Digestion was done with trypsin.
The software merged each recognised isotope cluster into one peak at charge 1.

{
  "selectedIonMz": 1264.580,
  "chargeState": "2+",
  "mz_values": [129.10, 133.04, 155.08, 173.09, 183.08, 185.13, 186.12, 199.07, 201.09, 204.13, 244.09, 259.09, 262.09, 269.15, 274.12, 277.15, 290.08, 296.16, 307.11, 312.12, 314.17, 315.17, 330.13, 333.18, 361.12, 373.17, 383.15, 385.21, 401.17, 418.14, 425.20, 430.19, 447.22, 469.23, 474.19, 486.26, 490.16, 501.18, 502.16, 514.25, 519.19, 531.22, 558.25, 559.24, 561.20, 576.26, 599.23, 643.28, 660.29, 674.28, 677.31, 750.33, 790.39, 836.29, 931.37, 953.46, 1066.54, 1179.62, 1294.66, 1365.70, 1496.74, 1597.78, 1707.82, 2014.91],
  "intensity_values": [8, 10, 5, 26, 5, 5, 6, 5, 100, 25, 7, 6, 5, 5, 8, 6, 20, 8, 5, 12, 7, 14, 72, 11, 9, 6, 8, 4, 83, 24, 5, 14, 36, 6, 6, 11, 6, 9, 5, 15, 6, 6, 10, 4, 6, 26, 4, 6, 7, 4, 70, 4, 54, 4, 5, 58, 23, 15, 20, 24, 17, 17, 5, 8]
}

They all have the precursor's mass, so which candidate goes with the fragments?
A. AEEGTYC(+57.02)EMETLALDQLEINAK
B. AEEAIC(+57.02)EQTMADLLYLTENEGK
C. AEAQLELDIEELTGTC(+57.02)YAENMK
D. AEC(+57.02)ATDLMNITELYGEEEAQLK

B.

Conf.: 99%
Labelled peaks: 129.10 -> y1-H2O; 133.04 -> imm. C(cam); 173.09 -> a2; 183.08 -> b2-H2O; 185.13 -> AI internal; 186.12 -> y2-H2O; 201.09 -> b2; 204.13 -> y2; 244.09 -> EN internal; 259.09 -> EE internal; 262.09 -> C(+57.02)E-CO internal; 274.12 -> IC(+57.02) internal; 277.15 -> LY internal; 290.08 -> C(+57.02)E internal; 296.16 -> EAI-H2O internal; 312.12 -> b3-H2O; 314.17 -> EAI internal; 315.17 -> y3-H2O; 330.13 -> b3; 333.18 -> y3; 373.17 -> a4; 383.15 -> b4-H2O; 401.17 -> b4; 418.14 -> C(+57.02)EQ internal; 430.19 -> y4-NH3; 447.22 -> y4; 486.26 -> a5; 514.25 -> b5; 519.19 -> C(+57.02)EQT internal; 558.25 -> y5-H2O; 559.24 -> y5-NH3; 576.26 -> y5; 660.29 -> y6-NH3; 674.28 -> b6; 677.31 -> y6; 790.39 -> y7; 953.46 -> y8; 1066.54 -> y9; 1179.62 -> y10; 1294.66 -> y11; 1365.70 -> y12; 1496.74 -> y13; 1597.78 -> y14; 1707.82 -> y15-H2O; 2014.91 -> y17